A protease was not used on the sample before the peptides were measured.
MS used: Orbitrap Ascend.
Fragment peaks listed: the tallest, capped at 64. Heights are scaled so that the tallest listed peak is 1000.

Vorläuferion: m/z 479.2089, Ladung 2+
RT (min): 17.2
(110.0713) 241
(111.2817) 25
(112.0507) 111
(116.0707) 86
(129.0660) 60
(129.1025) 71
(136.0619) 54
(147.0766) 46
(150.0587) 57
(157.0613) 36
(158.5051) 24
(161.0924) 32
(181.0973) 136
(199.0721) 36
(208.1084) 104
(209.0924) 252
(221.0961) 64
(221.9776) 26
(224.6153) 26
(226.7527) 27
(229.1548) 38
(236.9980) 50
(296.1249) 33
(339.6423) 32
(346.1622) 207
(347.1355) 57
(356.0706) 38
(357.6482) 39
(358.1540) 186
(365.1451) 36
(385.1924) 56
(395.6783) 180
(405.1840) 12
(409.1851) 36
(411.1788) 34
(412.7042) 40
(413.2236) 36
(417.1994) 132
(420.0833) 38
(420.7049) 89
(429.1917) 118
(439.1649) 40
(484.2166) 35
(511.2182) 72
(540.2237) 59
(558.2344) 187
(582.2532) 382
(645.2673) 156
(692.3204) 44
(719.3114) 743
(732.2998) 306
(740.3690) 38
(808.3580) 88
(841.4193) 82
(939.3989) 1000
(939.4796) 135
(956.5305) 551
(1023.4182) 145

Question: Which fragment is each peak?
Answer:
y1 +M	150.06
y2 +A	221.10
y3 +H	358.15
y4 +A	429.19
y5 +E	558.23
y6 +S	645.27
y7 +S	732.30
b8	808.36
y4-H2O	411.18
y5-H2O	540.22
y7-H2O++	357.65
b2-H2O	208.11
b2-NH3	209.09
b3-NH3	296.12
b5-H2O	511.22
b6-H2O	582.25
b7-H2O	719.31
b8-H2O++	395.68
int. EAHA	409.19
Imm-H	110.07

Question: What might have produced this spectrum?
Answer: QPSSEAHAM, 99%